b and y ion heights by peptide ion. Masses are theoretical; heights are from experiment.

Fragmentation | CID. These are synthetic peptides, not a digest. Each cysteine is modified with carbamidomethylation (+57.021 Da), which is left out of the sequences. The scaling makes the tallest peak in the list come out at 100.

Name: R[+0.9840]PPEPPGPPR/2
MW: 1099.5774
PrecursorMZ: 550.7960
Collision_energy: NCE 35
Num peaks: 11
255.145 2 b2
310.679 8 y6++
369.224 1 y3
423.727 21 y8++
463.740 12 b9++
472.253 100 y9++
481.241 9 b4
523.299 2 y5
620.352 39 y6
749.394 1 y7
846.447 31 y8

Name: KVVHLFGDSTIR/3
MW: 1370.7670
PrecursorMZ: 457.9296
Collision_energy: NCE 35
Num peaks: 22
175.119 3 y1
288.203 3 y2
289.195 13 b5++
327.239 2 b3
362.729 36 b6++
389.251 9 y3
391.240 5 b7++
398.203 17 y7++
448.753 16 b8++
464.298 29 b4
476.283 24 y4
492.269 2 b9++
523.275 11 y9++
542.793 2 b10++
572.809 16 y10++
577.382 15 b5
591.310 16 y5
599.335 2 b11++
622.343 60 y11++
648.331 100 y6
795.400 43 y7
908.484 5 y8

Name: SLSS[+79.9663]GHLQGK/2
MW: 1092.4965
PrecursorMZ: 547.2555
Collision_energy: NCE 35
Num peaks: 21
201.123 51 b2
204.134 25 y2
288.155 16 b3
291.672 4 y5++
320.182 3 y6++
332.193 28 y3
403.681 4 y7++
445.277 42 y4
447.197 100 y8++
455.154 4 b4
474.203 10 b9++
503.740 15 y9++
512.175 10 b5
582.336 11 y5
639.357 25 y6
649.234 21 b6
762.318 39 b7
806.356 16 y7
890.377 60 b8
893.388 57 y8
947.398 9 b9